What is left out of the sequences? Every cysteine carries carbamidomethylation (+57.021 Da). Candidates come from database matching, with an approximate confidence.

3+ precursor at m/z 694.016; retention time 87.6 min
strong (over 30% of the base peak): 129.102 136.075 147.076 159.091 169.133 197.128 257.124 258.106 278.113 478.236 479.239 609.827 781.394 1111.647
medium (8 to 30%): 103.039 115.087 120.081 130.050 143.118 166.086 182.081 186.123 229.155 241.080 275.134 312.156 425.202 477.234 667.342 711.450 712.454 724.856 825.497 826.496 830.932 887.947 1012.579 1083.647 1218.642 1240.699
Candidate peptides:
1) AAYNVLDDPELRQGIKDY (probable, 90%)
Formula: C92H142N24O31; Bonds covered: 8 of 17; From protein: Glutaredoxin-related protein 5, mitochondrial (GLRX5, Q86SX6); Residues: 86-103; Protein's organism: Homo sapiens; Neutral mass: 2079.026 Da
Fragment ions:
* 182.081 = y1
* 425.202 = y3
* 1218.642 = y10
* 609.827 = y10^2+
* 667.342 = y11^2+
* 724.856 = y12^2+
* 781.394 = y13^2+
* 830.932 = y14^2+
* 887.947 = y15^2+
* 115.087 = a2
* 136.075 = imm(Y)

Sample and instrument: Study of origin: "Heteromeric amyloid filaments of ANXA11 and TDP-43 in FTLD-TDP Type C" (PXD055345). Species of origin: Homo sapiens. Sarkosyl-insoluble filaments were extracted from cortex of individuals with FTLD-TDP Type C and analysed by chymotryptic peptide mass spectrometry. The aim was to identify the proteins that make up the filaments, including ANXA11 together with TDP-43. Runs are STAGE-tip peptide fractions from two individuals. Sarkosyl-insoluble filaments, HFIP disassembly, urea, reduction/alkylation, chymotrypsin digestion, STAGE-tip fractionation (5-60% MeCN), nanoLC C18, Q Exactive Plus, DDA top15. Conditions of this sample: material: prefrontal cortex, sarkosyl-insoluble filament extract; clinical group: FTLD-TDP type C; extract: sarkosyl-insoluble, chymotrypsin digest; fraction: 2. Protease: chymotrypsin. Which instrument and fragmentation? Q Exactive Plus and HCD.